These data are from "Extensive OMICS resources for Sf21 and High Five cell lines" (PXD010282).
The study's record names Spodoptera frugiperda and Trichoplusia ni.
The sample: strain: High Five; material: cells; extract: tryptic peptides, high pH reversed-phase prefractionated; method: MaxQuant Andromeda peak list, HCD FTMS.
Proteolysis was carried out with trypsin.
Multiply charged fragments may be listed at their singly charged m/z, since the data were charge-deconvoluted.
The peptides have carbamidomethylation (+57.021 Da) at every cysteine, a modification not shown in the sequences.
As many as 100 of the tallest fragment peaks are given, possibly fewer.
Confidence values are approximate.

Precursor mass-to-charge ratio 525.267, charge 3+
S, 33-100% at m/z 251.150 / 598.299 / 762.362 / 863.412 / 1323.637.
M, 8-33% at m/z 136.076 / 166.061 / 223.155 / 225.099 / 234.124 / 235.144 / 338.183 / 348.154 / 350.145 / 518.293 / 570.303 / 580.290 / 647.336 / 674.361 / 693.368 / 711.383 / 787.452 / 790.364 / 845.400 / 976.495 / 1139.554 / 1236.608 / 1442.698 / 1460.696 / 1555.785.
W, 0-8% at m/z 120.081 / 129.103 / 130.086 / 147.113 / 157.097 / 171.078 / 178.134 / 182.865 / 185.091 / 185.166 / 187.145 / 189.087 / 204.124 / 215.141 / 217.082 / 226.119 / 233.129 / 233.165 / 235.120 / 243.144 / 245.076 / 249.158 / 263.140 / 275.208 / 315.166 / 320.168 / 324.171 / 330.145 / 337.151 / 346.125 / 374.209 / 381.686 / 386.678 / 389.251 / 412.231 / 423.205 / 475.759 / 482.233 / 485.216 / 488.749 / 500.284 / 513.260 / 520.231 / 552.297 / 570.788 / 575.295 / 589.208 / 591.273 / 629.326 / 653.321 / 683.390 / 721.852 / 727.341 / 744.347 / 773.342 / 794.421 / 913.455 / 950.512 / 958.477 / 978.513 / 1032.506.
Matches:
* LHSPYLTDEENKK: confident
Monoisotopic mass: 1572.7784 Da
Share of listed intensity explained: 80%
Bond coverage: 12 of 12
Species: Trichoplusia ni
Measured neutral mass: 1572.779 Da
Residues the ladder does not order: none
Matched peaks: {"147.113": "y1", "275.208": "y2", "389.251": "y3", "518.293": "y4", "647.336": "y5", "324.171": "y5++", "762.362": "y6", "381.686": "y6++", "863.412": "y7", "976.495": "y8", "488.749": "y8++", "1139.554": "y9", "1236.608": "y10", "1323.637": "y11", "1460.696": "y12", "251.150": "b2", "338.183": "b3", "598.299": "b5", "711.383": "b6", "129.103": "y1-H2O", "130.086": "y1-NH3", "500.284": "y4-H2O", "629.326": "y5-H2O", "315.166": "y5-H2O++", "744.347": "y6-H2O", "845.400": "y7-H2O", "423.205": "y7-H2O++", "958.477": "y8-H2O", "653.321": "y11-H2O++", "1442.698": "y12-H2O", "721.852": "y12-H2O++", "320.168": "b3-H2O", "580.290": "b5-H2O", "693.368": "b6-H2O", "794.421": "b7-H2O", "223.155": "a2", "570.303": "a5", "683.390": "a6", "157.097": "int(SP-CO)", "185.091": "int(SP)", "187.145": "int(LT-CO)", "189.087": "int(TD-CO)", "215.141": "int(LT)", "217.082": "int(TD)", "225.099": "int(HS)", "243.144": "int(NK)", "245.076": "int(DE)", "330.145": "int(SPY-H2O)", "346.125": "int(TDE)", "348.154": "int(SPY)", "374.209": "int(PYL)", "485.216": "int(HSPY)", "136.076": "imm Y"}